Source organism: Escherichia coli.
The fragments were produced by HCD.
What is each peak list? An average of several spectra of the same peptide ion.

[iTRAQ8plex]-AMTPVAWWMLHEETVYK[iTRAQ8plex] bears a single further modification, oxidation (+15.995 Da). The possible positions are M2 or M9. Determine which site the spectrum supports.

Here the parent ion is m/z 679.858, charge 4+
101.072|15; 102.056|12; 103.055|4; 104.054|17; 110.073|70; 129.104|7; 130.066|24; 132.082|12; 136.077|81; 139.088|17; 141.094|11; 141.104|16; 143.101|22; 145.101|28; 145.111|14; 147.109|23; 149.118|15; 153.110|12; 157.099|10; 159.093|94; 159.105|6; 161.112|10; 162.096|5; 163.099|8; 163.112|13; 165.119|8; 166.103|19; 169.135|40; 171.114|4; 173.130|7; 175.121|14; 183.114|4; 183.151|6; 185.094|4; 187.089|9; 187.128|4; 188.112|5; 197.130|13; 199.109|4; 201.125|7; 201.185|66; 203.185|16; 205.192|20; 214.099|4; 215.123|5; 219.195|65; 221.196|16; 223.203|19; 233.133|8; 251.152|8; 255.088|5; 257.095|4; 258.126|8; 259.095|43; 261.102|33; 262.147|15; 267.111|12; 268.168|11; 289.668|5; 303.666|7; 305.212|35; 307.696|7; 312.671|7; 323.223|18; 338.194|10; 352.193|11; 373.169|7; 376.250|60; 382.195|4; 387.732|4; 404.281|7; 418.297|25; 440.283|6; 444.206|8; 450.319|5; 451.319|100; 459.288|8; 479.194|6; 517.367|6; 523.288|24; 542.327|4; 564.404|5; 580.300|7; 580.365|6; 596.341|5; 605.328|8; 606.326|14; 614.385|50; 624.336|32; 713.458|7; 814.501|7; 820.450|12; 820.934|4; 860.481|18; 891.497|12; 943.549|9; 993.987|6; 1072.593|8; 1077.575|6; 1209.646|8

The modification sits at M2, so the peptide is [iTRAQ8plex]-AM[Oxidation]TPVAWWMLHEETVYK[iTRAQ8plex]. Looking at b2 at 523.288, b3 at 624.336 and b5 at 820.450, the match is with M2, not with M9.

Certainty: confident
Annotation:
| m/z | ion |
|---|---|
| 451.319 | y1 |
| 614.385 | y2 |
| 307.696 | y2²⁺ |
| 713.458 | y3 |
| 814.501 | y4 |
| 943.549 | y5 |
| 1072.593 | y6 |
| 1209.646 | y7 |
| 605.328 | y7²⁺ |
| 376.250 | b1 |
| 523.288 | b2 |
| 624.336 | b3 |
| 820.450 | b5 |
| 891.497 | b6 |
| 1077.575 | b7 |
| 459.288 | b2-CH4SO |
| 606.326 | b3-H2O |
| 596.341 | a3 |
| 268.168 | int(PVA) |
| 382.195 | int(MLH) |
| 444.206 | int(AWW) |
| 102.056 | Imm-E |
| 104.054 | Imm-M |
| 110.073 | Imm-H |
| 136.077 | Imm-Y |
| 159.093 | Imm-W |
| 305.212 | intact tag |